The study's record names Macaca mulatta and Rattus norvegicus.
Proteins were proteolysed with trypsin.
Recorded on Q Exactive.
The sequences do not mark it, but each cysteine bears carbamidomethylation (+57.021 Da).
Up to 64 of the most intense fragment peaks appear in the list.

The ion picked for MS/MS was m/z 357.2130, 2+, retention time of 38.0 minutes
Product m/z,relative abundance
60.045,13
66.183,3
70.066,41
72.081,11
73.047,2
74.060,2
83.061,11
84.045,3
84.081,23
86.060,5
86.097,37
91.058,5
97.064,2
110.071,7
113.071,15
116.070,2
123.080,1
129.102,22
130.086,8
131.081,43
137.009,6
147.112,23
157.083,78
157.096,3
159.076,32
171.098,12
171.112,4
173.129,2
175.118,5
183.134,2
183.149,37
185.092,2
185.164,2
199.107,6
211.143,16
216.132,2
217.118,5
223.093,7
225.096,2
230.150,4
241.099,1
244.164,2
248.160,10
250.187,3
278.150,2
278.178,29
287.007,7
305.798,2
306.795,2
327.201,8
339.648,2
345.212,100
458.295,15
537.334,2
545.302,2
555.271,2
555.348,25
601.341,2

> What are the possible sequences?
- ASPLPTK, probability 0.99

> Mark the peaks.
Imm-S (60.045) | Imm-P (70.066) | Imm-T (74.060) | Imm-K-NH3 (84.081) | Imm-L/I (86.097) | y1-H2O (129.102) | y1-NH3 (130.086) | a2 (131.081) | y1 (147.112) | SP-CO internal (157.096) | b2 (159.076) | PT-CO internal (171.112) | PL-CO internal (183.149) | SP internal (185.092) | PT internal (199.107) | PL internal (211.143) | y2-H2O (230.150) | y2 (248.160) | y5++ (278.178) | y3-H2O (327.201) | y3 (345.212) | y4 (458.295) | y5-H2O (537.334) | y5 (555.348)

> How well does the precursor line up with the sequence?
The theoretical m/z is 357.2132, which gives an error of -0.7 ppm.

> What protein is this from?
Zinc finger piccolo-type domain-containing protein (EGK_11633, G7MIM0, Macaca mulatta), residues 585 to 591; it is shared, with other genes numbering 1.